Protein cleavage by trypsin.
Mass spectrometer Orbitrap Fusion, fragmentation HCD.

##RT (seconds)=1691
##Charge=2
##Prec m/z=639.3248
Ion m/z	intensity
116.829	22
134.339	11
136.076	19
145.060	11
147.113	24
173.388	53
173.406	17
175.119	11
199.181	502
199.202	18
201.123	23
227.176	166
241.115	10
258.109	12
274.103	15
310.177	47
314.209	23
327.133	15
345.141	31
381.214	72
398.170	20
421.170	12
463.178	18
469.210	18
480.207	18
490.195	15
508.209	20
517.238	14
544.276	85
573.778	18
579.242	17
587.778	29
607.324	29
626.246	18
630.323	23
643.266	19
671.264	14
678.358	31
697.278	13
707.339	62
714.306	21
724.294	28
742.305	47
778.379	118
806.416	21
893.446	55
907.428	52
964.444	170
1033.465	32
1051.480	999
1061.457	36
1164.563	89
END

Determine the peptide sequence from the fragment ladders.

Precursor at m/z 639.3248 and 2+, hence neutral mass 1276.635 Da.

y-ion ladder, read starting at the C-terminus, from H2O plus a proton (19.018):
y1 147.113: +128.095 = K
y2 310.177: +163.064 = Y
y3 381.214: +71.037 = A
y4 544.276: +163.062 = Y
y5 707.339: +163.063 = Y
y6 778.379: +71.040 = A
y7 907.428: +129.049 = E
y8 964.444: +57.016 = G
y9 1051.480: +87.036 = S
y10 1164.563: +113.083 = L/I
How far from the last y ion to MH+? 113.08 = L/I

b fragments, read from the N-terminus, starting with one proton (1.007):
b2 227.176: +226.169 = a gap consistent with L/I + L/I
b3 314.209: +87.033 = S

We match the spectrum to LLSGEAYYAYK, calculated mass 1276.634 Da. These steps cannot tell L from I.

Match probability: 99%
Fragment ions: 136.076 is Y immonium; 145.060 is internal SG; 147.113 is y1; 199.181 is a2; 201.123 is internal LS; 227.176 is b2; 258.109 is internal GEA; 274.103 is internal SGE; 310.177 is y2; 314.209 is b3; 327.133 is internal YY; 345.141 is internal SGEA; 381.214 is y3; 398.170 is internal AYY; 421.170 is internal GEAY; 469.210 is internal AYYA; 517.238 is y9-H2O^2+; 544.276 is y4; 573.778 is y10-H2O^2+; 630.323 is prec-H2O^2+; 707.339 is y5; 778.379 is y6; 907.428 is y7; 964.444 is y8; 1033.465 is y9-H2O; 1051.480 is y9; 1164.563 is y10